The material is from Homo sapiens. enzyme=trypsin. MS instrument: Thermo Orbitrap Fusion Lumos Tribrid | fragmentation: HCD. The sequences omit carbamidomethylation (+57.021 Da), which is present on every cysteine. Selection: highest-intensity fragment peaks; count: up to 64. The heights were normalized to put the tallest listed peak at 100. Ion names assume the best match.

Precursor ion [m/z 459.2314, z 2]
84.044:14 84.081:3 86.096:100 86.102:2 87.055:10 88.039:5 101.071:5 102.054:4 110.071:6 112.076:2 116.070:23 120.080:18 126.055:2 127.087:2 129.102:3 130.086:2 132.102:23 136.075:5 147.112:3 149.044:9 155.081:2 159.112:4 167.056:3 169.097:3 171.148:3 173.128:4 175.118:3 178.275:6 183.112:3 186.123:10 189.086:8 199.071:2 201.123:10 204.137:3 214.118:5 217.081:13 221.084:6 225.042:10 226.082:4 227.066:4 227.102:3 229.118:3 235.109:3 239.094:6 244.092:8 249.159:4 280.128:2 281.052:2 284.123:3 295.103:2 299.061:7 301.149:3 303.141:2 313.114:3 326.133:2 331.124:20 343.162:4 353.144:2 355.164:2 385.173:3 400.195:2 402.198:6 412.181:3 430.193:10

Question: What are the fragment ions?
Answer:
m/z 84.044: imm. E-H2O
m/z 86.096: imm. L/I
m/z 87.055: imm. N
m/z 88.039: imm. D
m/z 101.071: imm. Q
m/z 102.054: imm. E
m/z 132.102: y1
m/z 186.123: int(NV-CO)
m/z 189.086: a2
m/z 199.071: b2-H2O
m/z 201.123: int(DL-CO)
m/z 214.118: int(NV)
m/z 217.081: b2
m/z 226.082: int(EN-H2O)
m/z 229.118: int(DL)
m/z 244.092: int(EN)
m/z 313.114: b3-H2O
m/z 331.124: b3
m/z 343.162: int(ENV)
m/z 402.198: a4
m/z 412.181: b4-H2O
m/z 430.193: b4

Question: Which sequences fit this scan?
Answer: {"SENVQDLL": "90%"}

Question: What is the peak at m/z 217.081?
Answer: mz=217.081; ion=b2; description=the first 2 residues (SE), charge 1+

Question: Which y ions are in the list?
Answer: y1.